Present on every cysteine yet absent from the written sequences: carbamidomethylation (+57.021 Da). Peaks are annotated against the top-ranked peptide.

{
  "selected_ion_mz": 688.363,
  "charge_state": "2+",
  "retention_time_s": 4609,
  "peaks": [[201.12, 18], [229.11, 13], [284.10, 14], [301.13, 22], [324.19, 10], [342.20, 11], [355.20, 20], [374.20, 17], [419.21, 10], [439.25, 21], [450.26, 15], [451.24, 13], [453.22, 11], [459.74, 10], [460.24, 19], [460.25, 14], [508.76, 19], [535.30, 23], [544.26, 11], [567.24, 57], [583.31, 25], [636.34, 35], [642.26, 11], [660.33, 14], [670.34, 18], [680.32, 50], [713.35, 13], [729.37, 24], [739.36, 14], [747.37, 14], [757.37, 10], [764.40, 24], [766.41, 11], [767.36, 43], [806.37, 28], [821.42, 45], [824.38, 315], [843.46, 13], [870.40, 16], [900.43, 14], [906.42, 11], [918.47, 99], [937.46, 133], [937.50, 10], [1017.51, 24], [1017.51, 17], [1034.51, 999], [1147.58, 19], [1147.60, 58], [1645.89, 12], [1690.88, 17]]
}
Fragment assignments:
ion	m/z
y5	567.24
y6 +I	680.32
y7 +S	767.36
y8 +G	824.38
y9 +L	937.46
y10 +P	1034.51
y11 +L	1147.60
b2 +DL	229.11
b3 +L	342.20
b4 +P	439.25
y8-H2O	806.37
y10-H2O^2+	508.76
int. PLGS	355.20
int. PLGSID	583.31
Best match: DLLPLGSIDSSMK [0.99]
Chemical formula: C59H102N14O21S
Monoisotopic mass: 1374.7065 Da
Explained intensity: 72%
Cleavages seen: 7 of 12
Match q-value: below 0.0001
From protein: Serpin domain-containing protein (A0A8C2CTU4)
Observed mass: 1374.711 Da

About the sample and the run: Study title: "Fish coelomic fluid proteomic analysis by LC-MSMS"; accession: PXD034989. The peptides come from proteins digested with trypsin. Instrument for these spectra: timsTOF Pro.